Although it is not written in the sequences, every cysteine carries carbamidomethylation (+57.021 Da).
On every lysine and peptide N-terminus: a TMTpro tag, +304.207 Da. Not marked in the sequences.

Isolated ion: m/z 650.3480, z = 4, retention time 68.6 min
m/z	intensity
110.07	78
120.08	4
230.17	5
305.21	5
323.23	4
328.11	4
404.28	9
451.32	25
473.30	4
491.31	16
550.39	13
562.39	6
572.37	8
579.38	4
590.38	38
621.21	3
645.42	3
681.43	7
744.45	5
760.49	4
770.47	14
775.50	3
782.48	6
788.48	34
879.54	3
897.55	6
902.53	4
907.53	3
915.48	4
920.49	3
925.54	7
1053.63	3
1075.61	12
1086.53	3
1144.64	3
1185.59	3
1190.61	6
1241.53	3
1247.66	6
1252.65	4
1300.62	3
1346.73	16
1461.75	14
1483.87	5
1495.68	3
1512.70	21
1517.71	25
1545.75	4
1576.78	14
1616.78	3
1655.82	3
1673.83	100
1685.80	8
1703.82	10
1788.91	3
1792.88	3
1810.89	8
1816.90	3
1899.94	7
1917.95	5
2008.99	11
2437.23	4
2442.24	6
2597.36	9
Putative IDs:
* VSVPTHPDDVGDASLTMVK, carrying a sodium ion in place of a proton (+21.982 Da) at an undetermined site, probability 0.90
Protein match: Versican core protein (Fragments) (Vcan, Q9ERB4); Location: 101-119; Species: Rattus norvegicus
Annotated peaks: imm(H) (110.07), tag ion (305.21), internal-PDD (328.11), b1 (404.28), y1 (451.32), b2-H2O (473.30), b2 (491.31), y2 (550.39), a3 (562.39), b3-H2O (572.37), b3 (590.38), internal-PDDVGD(+21.98) (621.21), y3 (681.43), a5 (760.49), b5-H2O (770.47), y4 (782.48), b5 (788.48), a6 (897.55), b6-H2O (907.53), b6 (925.54), y7 (1053.63), y9 (1247.66), b9 (1252.65), y10 (1346.73), y11 (1461.75), b12 (1545.75), y12 (1576.78), b13 (1616.78), y13-H2O (1655.82), y13 (1673.83), b14-H2O (1685.80), b14 (1703.82), a15 (1788.91), y14-H2O (1792.88), y14 (1810.89), b15 (1816.90), b16-H2O (1899.94), b16 (1917.95), y16 (2008.99)

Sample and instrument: The specimen is from Rattus norvegicus. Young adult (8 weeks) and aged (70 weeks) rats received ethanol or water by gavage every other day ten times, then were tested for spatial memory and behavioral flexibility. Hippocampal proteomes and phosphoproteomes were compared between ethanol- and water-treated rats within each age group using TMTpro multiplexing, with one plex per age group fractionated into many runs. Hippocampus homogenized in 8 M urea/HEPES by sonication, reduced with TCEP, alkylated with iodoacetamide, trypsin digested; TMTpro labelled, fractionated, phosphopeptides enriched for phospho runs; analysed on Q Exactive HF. Proteins were subjected to digestion with trypsin. MS used: Q Exactive HF.